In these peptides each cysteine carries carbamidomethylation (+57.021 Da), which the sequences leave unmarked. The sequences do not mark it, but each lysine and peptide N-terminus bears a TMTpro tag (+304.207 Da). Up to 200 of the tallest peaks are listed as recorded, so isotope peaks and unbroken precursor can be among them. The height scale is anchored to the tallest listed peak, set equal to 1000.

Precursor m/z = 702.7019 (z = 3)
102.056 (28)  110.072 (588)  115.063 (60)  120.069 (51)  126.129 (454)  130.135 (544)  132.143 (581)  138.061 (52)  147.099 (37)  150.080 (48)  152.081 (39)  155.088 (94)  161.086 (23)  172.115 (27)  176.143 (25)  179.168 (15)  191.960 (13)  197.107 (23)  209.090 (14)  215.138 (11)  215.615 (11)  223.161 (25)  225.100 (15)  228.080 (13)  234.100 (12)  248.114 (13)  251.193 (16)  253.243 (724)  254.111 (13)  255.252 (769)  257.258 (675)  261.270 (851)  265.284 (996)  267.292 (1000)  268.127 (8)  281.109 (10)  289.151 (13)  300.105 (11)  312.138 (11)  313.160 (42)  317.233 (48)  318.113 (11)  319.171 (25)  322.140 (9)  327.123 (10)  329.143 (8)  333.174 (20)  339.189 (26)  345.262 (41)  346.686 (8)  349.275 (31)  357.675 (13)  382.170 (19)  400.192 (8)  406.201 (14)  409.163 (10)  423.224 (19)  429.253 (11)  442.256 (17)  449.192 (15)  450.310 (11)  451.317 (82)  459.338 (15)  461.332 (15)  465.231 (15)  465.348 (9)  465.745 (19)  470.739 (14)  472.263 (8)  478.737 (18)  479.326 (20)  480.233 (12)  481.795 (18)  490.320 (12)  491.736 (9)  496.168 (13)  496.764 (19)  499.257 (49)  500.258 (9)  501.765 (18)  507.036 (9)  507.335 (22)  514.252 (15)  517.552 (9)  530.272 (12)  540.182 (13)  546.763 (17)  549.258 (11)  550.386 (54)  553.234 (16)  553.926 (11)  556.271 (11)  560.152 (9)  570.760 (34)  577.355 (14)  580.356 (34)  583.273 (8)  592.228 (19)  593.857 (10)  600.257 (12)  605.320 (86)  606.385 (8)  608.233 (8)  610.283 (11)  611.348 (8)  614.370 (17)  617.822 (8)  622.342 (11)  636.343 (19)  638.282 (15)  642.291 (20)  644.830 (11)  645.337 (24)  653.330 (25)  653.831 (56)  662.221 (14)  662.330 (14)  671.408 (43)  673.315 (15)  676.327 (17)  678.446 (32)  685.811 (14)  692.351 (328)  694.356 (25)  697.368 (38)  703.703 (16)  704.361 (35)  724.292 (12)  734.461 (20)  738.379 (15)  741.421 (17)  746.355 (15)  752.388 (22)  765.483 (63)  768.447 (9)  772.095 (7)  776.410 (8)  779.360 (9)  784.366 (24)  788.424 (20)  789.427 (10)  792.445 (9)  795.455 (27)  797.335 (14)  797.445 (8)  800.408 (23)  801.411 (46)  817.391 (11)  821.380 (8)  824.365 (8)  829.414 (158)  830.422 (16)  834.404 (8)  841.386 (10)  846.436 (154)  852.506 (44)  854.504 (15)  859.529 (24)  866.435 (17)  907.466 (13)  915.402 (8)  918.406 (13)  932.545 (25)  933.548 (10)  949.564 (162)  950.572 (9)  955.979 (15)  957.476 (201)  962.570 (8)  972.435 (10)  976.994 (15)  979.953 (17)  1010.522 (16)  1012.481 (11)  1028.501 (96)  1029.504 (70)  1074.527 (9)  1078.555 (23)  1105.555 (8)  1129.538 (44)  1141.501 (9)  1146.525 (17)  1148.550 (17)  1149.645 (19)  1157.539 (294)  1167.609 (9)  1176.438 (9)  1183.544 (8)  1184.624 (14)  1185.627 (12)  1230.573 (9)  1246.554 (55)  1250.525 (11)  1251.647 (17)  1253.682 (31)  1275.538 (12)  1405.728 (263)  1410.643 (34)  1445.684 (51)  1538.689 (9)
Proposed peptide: ANDSHQAEPSSQVK [almost certain]
Modified residues: only the fixed ones; Formula: C76[13C]14H146N22[15N]4O31; Calculated mass: 2105.0998 Da; Backbone bonds with an ion: 11 of 13; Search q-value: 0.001; Peptide ends: one end was not made by the enzyme
Annotation: y1 +K at 451.317, y2 +V at 550.386, y3 +Q at 678.446, y4 +S at 765.483, y5 +S at 852.506, y6 +P at 949.564, y8 +AE at 1149.645, b3 +AND at 605.320, b4 +S at 692.351, b5 +H at 829.414, b6 +Q at 957.476, b7 +A at 1028.501, b8 +E at 1157.539, y6-NH3 at 932.545, y12-NH3++ at 800.408, b5-H2O++ at 406.201, b8-NH3++ at 570.760, b11-H2O at 1410.643, b12-H2O at 1538.689, a5 at 801.411, internal-QAE at 329.143, imm. E at 102.056, imm. H at 110.072, reporter ion at 126.129, reporter ion at 130.135, reporter ion at 132.143, b5 isotope at 830.422, y6-NH3 isotope at 933.548, y6 isotope at 950.572, b7 isotope at 1029.504

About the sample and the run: Species sampled: Cricetulus griseus. Digestion protease: trypsin. MS/MS acquired on timsTOF Pro.